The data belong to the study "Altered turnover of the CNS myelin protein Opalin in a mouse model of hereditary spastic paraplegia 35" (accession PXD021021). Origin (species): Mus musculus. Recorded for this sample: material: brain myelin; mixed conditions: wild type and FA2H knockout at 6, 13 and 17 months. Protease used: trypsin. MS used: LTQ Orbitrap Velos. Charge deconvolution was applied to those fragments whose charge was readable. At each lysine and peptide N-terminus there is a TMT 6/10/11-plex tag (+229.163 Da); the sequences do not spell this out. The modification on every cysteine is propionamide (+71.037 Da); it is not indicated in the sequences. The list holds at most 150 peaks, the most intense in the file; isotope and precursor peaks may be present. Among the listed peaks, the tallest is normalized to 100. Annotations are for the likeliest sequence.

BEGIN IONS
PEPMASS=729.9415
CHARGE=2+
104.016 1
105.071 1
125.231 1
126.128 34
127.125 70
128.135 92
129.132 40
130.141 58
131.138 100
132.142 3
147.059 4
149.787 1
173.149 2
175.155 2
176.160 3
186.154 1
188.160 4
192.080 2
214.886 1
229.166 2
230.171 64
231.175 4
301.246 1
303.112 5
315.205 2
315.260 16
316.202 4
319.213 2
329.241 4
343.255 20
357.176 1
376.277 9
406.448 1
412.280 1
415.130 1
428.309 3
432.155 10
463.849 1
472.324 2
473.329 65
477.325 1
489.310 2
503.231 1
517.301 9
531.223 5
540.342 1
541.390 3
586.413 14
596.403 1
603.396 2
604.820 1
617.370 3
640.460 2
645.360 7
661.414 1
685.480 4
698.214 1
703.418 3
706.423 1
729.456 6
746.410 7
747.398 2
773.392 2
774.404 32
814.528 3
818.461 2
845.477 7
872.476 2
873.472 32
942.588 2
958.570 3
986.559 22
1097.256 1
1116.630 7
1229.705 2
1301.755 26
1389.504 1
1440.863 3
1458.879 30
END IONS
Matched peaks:
| m/z | ion |
|---|---|
| 376.277 | y1 |
| 473.329 | y2 |
| 586.413 | y3 |
| 685.480 | y4 |
| 814.528 | y5 |
| 942.588 | y6 |
| 1116.630 | y7 |
| 343.255 | b1 |
| 517.301 | b2 |
| 645.360 | b3 |
| 774.404 | b4 |
| 873.472 | b5 |
| 986.559 | b6 |
| 315.260 | a1 |
| 489.310 | a2 |
| 617.370 | a3 |
| 746.410 | a4 |
| 845.477 | a5 |
| 1458.879 | precursor |
| 303.112 | int(CQ) |
| 357.176 | int(QEV) |
| 432.155 | int(CQE) |
| 531.223 | int(CQEV) |
| 230.171 | intact tag |
| 126.128 | reporter ion |
| 127.125 | reporter ion |
| 128.135 | reporter ion |
| 129.132 | reporter ion |
| 130.141 | reporter ion |
| 131.138 | reporter ion |
| 132.142 | reporter ion isotope |
| 231.175 | intact tag isotope |
Possible peptides:
- ICQEVLPK | almost certain
Mods: only the fixed ones | Mass error: +0.2 ppm | Matched intensity: 87% | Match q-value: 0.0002 | Protein's organism: Mus musculus | Residues the ladder does not order: none